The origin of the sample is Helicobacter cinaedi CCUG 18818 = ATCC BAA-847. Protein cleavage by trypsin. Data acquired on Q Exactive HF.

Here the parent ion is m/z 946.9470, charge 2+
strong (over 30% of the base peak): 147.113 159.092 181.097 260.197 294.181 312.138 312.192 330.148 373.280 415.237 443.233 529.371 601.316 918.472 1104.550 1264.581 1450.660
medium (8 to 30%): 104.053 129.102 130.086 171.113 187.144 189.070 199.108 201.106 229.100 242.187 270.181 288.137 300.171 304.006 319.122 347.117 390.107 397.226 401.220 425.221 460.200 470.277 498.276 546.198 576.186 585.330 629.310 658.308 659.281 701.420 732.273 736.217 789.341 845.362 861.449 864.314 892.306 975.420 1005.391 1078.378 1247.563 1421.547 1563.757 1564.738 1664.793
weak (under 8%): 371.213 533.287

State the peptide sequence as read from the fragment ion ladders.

The uncharged mass of the precursor at m/z 946.9470 (2+) is 1891.879 Da.

Series: y; read from: C-terminus; start: water plus a proton (19.018):
y1 147.113: +128.095 = K
y2 260.197: +113.084 = L/I
y3 373.280: +113.083 = L/I
y(n) 529.371: +156.091 = maybe R, or G + V; order not shown
y(n) 701.420: +172.049 = maybe D + G; order not shown
y(n) 861.449: +160.029 = C(+57.02)
y(n) 918.472: +57.023 = G
y(n) 1104.550: +186.078 = W
y(n) 1264.581: +160.031 = C(+57.02)
y(n) 1450.660: +186.079 = W
y(n) 1563.757: +113.097 = L/I
y(n) 1664.793: +101.036 = T
Final y -> MH+: 228.09 = maybe D + L/I, or E + V, or M + P, or N + N; order not shown

b ions, from the N-terminus, starting at a proton (1.007):
b2 229.100: +228.093 = maybe D + L/I, or E + V, or M + P, or N + N; order not shown
b3 330.148: +101.048 = T
b4 443.233: +113.085 = L/I
b5 629.310: +186.077 = W
b6 789.341: +160.031 = C(+57.02)
b7 975.420: +186.079 = W
b(n) 1421.547: +446.127 = an unresolved gap

The complement of y 529.371 lies 57.02 from b 1421.547: G
The complement of y 373.280 lies 99.07 from b 1421.547: V

So far the sequence reads [228.093 Da]TLWC(+57.02)WGC(+57.02)[172.049 Da]GVLLK, with masses in place of the unread parts. L stands for leucine or isoleucine, which have the same mass.

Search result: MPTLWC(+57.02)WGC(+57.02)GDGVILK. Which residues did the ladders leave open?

- MP: calculated 228.093, observed 228.093
- GD: calculated 172.048, observed 172.049
Total: 1891.878 Da calculated, 1891.879 Da from the precursor.

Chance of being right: 99%
Peak identities:
147.113 y1
260.197 y2
373.280 y3
529.371 y5
701.420 y7
861.449 y8
918.472 y9
1104.550 y10
1264.581 y11
1450.660 y12
1563.757 y13
1664.793 y14
229.100 b2
330.148 b3
443.233 b4
629.310 b5
789.341 b6
975.420 b7
1421.547 b12
129.102 y1-H2O
130.086 y1-NH3
242.187 y2-H2O
1247.563 y11-NH3
312.138 b3-H2O
425.221 b4-H2O
201.106 a2
415.237 a4
601.316 a5
171.113 internal PT-CO
181.097 internal PT-H2O
199.108 internal PT
270.181 internal GVI
294.181 internal PTL-H2O
300.171 internal LW
312.192 internal PTL
319.122 internal WC(+57.02)-CO
347.117 internal WC(+57.02)
390.107 internal GC(+57.02)GD
401.220 internal TLW
460.200 internal LWC(+57.02)
104.053 imm(M)
159.092 imm(W)